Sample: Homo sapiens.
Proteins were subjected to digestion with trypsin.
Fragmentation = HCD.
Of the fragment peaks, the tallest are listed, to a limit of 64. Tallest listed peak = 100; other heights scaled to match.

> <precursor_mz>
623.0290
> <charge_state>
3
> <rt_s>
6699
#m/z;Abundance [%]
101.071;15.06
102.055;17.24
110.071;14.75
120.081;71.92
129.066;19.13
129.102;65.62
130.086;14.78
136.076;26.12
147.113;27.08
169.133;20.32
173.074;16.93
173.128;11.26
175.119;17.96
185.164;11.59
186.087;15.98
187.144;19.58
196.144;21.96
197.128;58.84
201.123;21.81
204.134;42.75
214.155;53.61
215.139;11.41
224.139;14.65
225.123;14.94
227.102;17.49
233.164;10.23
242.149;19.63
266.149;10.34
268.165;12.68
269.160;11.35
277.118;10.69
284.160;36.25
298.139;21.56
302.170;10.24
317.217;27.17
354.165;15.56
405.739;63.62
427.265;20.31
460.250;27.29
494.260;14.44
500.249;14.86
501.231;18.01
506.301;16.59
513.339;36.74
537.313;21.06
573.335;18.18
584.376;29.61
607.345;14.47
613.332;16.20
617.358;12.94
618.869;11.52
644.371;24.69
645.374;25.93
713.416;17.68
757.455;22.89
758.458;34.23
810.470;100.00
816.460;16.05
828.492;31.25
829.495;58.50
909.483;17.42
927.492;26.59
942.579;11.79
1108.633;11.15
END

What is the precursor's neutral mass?
It comes to 1866.065 Da, via (m/z − 1.00728) × 3.

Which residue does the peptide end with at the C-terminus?
It is lysine (K).

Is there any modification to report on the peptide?
No.

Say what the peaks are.
810.470 → y8+
120.081 → imm F
129.102 → y1-H2O+
405.739 → y8++
197.128 → int PV
214.155 → a2+
204.134 → y2+
513.339 → y5+
584.376 → y6+
317.217 → y3+
147.113 → y1+
927.492 → b8-NH3+
298.139 → int PEA
169.133 → int PV-CO
427.265 → int LKGQ
242.149 → b2+
501.231 → b4-NH3+
713.416 → y7+
227.102 → int PE
102.055 → imm E
613.332 → b5-H2O+
816.460 → b7+
186.087 → int GQ
354.165 → b3-NH3+
101.071 → a1+
225.123 → b2-NH3+
500.249 → b4-H2O+
130.086 → y1-NH3+
224.139 → b2-H2O+
607.345 → int PEAPVI
494.260 → int PEAPV
268.165 → int APV
618.869 → y12++
1108.633 → y11+
277.118 → int EF

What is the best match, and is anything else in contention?
QIEFLKGQLPEAPVIGK
Assignment confidence: 99%

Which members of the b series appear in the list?
b2 and b7.

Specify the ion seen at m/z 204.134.
Ion y2+ is the peak at m/z 204.134: the last 2 residues (GK), charge 1+.

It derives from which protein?
Double-stranded RNA-specific adenosine deaminase (ADAR, P55265), residues 43 to 59.

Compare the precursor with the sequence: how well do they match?
Compared with the calculated m/z (623.0278), the error amounts to +2.0 ppm.